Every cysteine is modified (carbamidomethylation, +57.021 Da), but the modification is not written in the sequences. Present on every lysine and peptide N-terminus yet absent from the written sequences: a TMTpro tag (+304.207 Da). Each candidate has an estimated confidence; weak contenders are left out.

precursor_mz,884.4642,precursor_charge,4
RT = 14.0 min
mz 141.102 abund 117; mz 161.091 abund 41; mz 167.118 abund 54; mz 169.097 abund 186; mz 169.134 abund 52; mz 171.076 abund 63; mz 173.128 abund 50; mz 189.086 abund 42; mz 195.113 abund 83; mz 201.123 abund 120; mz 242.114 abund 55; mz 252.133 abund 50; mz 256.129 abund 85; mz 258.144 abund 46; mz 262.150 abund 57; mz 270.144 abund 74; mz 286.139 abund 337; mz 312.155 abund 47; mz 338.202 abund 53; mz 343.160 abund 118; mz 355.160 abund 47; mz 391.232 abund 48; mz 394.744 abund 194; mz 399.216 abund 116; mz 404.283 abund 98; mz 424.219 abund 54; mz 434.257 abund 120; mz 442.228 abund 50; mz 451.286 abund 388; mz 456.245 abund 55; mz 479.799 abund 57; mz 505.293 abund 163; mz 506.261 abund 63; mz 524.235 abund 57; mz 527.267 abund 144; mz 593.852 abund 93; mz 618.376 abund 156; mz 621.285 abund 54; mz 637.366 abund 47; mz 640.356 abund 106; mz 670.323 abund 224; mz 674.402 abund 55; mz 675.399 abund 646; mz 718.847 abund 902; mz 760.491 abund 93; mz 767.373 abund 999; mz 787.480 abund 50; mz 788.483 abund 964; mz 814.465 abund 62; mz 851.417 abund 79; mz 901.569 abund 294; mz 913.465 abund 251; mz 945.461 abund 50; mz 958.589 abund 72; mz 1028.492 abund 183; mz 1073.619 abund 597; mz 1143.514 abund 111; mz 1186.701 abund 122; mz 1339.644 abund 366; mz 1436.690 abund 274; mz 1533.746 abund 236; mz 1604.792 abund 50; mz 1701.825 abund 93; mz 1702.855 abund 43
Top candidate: EALGIIGDISTATVSTPAPPPVDDSWIQHSR
Estimated confidence: 99%
Mods: only the fixed ones; Precursor mass error: -1.4 ppm; Share of listed intensity explained: 83%; Cleavages seen: 21 of 30; From protein: Dynamin-3 (DNM3, Q9UQ16); Protein positions: 737-767; Precursor neutral mass: 3533.828 Da
Peak identities: {"141.102": "internal PA-CO", "161.091": "internal ST-CO", "167.118": "internal PP-CO", "169.097": "internal PA", "171.076": "internal ST-H2O", "173.128": "internal IS-CO", "189.086": "internal ST", "195.113": "internal PP", "201.123": "internal IS", "252.133": "internal TPA-H2O", "262.150": "y2", "270.144": "internal TPA", "286.139": "internal IGD", "312.155": "internal PVD", "391.232": "internal PPPV", "434.257": "b1", "505.293": "b2", "506.261": "internal PPPVD", "524.235": "internal PPVDD", "527.267": "y4", "618.376": "b3", "621.285": "internal PPPVDD", "640.356": "y5", "670.323": "y11(2+)", "675.399": "b4", "718.847": "y12(2+)", "760.491": "a5", "767.373": "y13(2+)", "788.483": "b5", "851.417": "y15(2+)", "901.569": "b6", "913.465": "y7", "945.461": "y17(2+)", "958.589": "b7", "1028.492": "y8", "1073.619": "b8", "1143.514": "y9", "1186.701": "b9", "1339.644": "y11", "1436.690": "y12", "1533.746": "y13", "1604.792": "y14", "1701.825": "y15"}

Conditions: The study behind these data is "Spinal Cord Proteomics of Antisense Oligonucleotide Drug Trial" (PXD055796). Taxonomy: Homo sapiens. Experimental condition: run type: fraction series; material: spinal cord tissue; extract: high-pH reversed-phase peptide fraction; fraction: 87. Digestion of the proteins employed trypsin. Spectra were recorded on Orbitrap Astral using HCD fragmentation.